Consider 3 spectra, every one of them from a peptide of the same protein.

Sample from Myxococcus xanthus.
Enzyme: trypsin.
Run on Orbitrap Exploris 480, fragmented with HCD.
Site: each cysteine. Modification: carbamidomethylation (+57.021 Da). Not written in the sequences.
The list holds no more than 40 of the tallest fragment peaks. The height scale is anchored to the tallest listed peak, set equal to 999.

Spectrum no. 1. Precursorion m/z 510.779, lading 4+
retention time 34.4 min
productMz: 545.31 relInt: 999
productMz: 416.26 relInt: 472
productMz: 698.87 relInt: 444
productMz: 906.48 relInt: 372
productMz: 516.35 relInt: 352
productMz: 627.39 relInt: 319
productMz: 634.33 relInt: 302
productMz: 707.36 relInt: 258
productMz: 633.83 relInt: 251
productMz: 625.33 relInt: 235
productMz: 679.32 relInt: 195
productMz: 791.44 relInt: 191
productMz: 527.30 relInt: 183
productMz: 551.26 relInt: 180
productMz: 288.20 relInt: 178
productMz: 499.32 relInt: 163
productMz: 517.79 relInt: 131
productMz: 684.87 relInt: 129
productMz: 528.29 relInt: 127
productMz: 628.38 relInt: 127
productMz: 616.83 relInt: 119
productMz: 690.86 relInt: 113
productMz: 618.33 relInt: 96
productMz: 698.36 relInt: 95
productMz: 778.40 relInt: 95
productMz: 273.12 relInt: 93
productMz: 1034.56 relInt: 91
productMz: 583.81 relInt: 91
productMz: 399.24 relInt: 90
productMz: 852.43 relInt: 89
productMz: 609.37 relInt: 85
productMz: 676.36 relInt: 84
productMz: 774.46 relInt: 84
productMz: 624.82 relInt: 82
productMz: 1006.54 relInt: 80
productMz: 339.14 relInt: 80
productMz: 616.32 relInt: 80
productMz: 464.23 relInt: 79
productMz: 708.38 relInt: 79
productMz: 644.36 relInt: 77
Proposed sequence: KLLSGQFTMKDFVEQIR
Match probability: 0.99
Annotated peaks:
mz,ion
545.31,y4+
416.26,y3+
698.87,b12++
906.48,y7+
627.39,b6+
634.33,y10++ iso1
707.36,y11++
633.83,y10++
625.33,b11++
791.44,y6+
527.30,y4-H2O+
288.20,y2+
499.32,b5+
517.79,y8++
616.83,b11-NH3++
698.36,y11-H2O++
273.12,internal SGQ
1034.56,y8+
399.24,y3-NH3+
609.37,b6-H2O+
774.46,b7+
624.82,y10-H2O++
1006.54,b9+
616.32,b11-H2O++
644.36,y5+

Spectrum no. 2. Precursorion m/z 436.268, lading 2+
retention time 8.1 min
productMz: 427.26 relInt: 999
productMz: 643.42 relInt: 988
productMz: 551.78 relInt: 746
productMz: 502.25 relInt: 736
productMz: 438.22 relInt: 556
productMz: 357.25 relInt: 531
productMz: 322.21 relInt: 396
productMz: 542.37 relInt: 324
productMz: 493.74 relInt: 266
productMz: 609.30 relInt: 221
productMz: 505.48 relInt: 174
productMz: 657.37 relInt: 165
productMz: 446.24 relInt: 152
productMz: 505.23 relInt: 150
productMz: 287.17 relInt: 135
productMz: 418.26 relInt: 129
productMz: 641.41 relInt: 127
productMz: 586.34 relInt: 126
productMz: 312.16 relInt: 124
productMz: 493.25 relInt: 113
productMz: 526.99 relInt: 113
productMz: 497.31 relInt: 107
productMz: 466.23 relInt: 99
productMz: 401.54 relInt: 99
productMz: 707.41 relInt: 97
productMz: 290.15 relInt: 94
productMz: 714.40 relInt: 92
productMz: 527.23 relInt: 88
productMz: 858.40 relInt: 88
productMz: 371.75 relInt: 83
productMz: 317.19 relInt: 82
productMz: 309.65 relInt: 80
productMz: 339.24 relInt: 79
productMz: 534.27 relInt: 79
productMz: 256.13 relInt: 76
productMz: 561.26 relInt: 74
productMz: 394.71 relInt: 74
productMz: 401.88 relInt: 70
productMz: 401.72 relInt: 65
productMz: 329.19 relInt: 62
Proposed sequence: EVTGKPIK
Match probability: 0.98
Annotated peaks:
mz,ion
427.26,precursor-H2O++
643.42,y6+
357.25,y3+
322.21,y6++
542.37,y5+
287.17,internal TGK
312.16,b3-H2O+
707.41,b7-H2O+
371.75,y7++
339.24,y3-H2O+

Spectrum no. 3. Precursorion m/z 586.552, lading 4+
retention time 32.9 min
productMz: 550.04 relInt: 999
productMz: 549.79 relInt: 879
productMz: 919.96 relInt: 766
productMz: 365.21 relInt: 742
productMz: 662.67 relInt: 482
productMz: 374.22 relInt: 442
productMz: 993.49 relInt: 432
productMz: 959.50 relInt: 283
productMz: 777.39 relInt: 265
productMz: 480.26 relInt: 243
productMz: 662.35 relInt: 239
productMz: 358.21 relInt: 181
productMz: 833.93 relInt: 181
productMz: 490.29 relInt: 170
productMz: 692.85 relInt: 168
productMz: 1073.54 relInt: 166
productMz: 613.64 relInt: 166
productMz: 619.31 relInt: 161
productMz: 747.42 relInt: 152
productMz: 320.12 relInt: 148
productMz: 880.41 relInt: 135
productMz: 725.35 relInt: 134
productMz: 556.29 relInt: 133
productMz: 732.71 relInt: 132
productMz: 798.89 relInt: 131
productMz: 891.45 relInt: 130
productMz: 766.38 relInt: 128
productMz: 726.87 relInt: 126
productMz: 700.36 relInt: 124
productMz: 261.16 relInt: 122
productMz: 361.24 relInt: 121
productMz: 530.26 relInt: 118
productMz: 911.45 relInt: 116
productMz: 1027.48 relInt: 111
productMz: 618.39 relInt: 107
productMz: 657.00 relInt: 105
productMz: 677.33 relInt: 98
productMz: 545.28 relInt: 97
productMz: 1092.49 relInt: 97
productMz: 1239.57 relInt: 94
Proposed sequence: FPLFGDLTEHLNPDEKELTK
Match probability: 0.99
Annotated peaks:
mz,ion
550.04,y19++++ iso1
549.79,y19++++
919.96,y16++
365.21,y6-H2O++
662.67,y17+++
374.22,y6++
993.49,y17++
959.50,y8+
777.39,y13++
480.26,y8++
662.35,y11++
358.21,b3+
833.93,y14++
490.29,y4+
692.85,b12++
1073.54,y9+
613.64,y16+++
747.42,y6+
320.12,internal FGD
556.29,y14+++
732.71,y19+++
798.89,b14++
726.87,y12++
700.36,y18+++
261.16,internal LF
361.24,y3+
530.26,internal PLFGD
911.45,y16-NH3++
618.39,y5+
677.33,b6+

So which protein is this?
Signal recognition particle protein (ffh, A0AAE6G2Y4).

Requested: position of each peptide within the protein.
EVTGKPIK (273-280), KLLSGQFTMKDFVEQIR (331-347), FPLFGDLTEHLNPDEKELTK (362-381).

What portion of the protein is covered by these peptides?
Out of 548 residues, 45; that is 8%.